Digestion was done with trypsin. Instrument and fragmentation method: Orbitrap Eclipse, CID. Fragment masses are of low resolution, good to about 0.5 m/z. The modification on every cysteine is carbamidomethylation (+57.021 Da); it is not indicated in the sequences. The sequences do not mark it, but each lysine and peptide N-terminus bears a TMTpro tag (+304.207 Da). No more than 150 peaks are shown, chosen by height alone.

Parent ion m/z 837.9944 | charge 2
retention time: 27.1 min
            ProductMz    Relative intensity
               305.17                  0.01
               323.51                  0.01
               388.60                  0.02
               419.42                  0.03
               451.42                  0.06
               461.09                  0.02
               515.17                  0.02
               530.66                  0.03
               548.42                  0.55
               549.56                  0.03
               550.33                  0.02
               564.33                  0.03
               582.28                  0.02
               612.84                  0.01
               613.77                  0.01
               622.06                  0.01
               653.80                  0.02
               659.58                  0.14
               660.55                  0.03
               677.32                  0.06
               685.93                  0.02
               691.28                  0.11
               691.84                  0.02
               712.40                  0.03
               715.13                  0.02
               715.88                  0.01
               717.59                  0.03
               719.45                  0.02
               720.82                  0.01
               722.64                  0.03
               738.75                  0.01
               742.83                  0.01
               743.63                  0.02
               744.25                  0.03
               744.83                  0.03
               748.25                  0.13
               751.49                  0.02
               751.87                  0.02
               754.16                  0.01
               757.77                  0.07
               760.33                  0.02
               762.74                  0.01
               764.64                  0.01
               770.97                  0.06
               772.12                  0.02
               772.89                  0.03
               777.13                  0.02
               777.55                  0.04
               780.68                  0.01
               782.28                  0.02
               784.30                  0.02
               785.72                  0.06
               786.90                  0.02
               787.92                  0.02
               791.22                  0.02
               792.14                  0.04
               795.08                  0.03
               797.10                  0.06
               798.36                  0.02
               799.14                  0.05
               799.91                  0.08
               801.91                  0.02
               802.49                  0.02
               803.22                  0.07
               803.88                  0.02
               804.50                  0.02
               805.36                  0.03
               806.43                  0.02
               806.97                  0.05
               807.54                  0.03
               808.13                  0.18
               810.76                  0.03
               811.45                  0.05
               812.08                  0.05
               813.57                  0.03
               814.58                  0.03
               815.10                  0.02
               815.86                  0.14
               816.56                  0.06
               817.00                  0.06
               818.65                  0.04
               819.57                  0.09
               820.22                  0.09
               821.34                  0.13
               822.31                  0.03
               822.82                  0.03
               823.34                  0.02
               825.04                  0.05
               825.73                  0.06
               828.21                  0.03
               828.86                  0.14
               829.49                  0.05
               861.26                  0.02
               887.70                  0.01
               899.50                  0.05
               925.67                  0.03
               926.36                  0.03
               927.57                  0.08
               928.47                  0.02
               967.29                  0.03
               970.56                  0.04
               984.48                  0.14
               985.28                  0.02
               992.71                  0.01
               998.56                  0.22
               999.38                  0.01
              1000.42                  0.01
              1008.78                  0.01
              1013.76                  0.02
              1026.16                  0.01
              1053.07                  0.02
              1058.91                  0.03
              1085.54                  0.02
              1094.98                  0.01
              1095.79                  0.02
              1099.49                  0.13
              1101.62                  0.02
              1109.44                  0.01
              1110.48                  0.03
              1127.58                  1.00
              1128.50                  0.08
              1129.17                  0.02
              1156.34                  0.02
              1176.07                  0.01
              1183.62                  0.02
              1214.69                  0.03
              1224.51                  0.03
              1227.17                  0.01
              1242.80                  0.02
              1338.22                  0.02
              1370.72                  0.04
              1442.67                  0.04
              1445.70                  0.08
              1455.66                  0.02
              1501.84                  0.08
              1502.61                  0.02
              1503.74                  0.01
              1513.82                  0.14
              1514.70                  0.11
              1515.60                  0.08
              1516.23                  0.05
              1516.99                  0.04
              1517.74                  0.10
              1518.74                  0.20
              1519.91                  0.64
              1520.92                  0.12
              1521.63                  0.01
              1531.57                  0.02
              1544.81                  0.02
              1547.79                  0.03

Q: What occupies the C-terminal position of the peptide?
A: K = lysine.

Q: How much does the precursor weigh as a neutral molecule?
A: Take the m/z, subtract 1.00728, multiply what remains by 2, and you get 1673.974 Da.

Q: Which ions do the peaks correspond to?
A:
* 1127.58 = b7
* 548.42 = y2
* 998.56 = b6
* 984.48 = y6
* 828.86 = precursor-H2O^2
* 748.25 = y4
* 691.28 = b3
* 927.57 = b5
* 1128.50 = b7 isotope
* 677.32 = y3
* 451.42 = y1
* 811.45 = b4-NH3
* 1214.69 = y8
* 1224.51 = b8
* 1110.48 = b7-NH3
* 549.56 = y2 isotope
* 928.47 = b5 isotope
* 999.38 = b6 isotope

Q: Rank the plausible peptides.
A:
#1 RTEHVAEPK (prob. 0.99)

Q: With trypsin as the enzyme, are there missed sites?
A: The number of missed sites is 1: after R1.